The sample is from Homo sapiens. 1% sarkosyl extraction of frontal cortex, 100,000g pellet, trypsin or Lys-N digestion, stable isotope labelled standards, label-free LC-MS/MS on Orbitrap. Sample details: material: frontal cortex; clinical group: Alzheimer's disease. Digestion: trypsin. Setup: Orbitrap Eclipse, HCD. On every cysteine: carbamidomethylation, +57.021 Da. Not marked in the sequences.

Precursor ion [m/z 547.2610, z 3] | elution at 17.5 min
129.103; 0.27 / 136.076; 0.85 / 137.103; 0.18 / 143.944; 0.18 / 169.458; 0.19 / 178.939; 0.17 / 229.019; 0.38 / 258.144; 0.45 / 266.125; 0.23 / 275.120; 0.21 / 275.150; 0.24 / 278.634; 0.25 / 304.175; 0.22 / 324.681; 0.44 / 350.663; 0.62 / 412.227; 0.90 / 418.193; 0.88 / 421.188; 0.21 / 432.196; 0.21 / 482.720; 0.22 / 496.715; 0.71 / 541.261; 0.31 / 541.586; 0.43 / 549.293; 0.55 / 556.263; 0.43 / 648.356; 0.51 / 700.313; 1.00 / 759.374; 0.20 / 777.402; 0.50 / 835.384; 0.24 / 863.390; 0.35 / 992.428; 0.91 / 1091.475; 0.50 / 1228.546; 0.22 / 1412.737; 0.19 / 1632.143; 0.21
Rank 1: FRHDSGYEVHHQK, probability 99%
Formula: C72H102N24O21
Calculated monoisotopic mass: 1638.7651 Da
Precursor error: -2.4 ppm
Matched intensity: 78%
From protein: Amyloid-beta precursor protein (APP, P05067)
Protein positions: 675-687
Peptide ends: one end was not made by the enzyme
Residues whose order the peaks leave open: F1-R2, H3-D4, S5-G6, H11-K13
Peak identities:
129.103; 0.27 = y1-H2O / 136.076; 0.85 = Imm-Y / 137.103; 0.18 = ? / 143.944; 0.18 = ? / 169.458; 0.19 = ? / 178.939; 0.17 = ? / 229.019; 0.38 = ? / 258.144; 0.45 = y2-NH3 / 266.125; 0.23 = HQ internal / 275.120; 0.21 = ? / 275.150; 0.24 = y4 2+ / 278.634; 0.25 = b4 2+ / 304.175; 0.22 = b2 / 324.681; 0.44 = y5 2+ / 350.663; 0.62 = b6 2+ / 412.227; 0.90 = y3 / 418.193; 0.88 = ? / 421.188; 0.21 = ? / 432.196; 0.21 = b7 2+ / 482.720; 0.22 = ? / 496.715; 0.71 = b8 2+ / 541.261; 0.31 = parent-H2O 3+ / 541.586; 0.43 = parent-NH3 3+ / 549.293; 0.55 = y4 / 556.263; 0.43 = b4 / 648.356; 0.51 = y5 / 700.313; 1.00 = b6 / 759.374; 0.20 = ? / 777.402; 0.50 = y6 / 835.384; 0.24 = a7 / 863.390; 0.35 = b7 / 992.428; 0.91 = b8 / 1091.475; 0.50 = b9 / 1228.546; 0.22 = b10 / 1412.737; 0.19 = ? / 1632.143; 0.21 = ?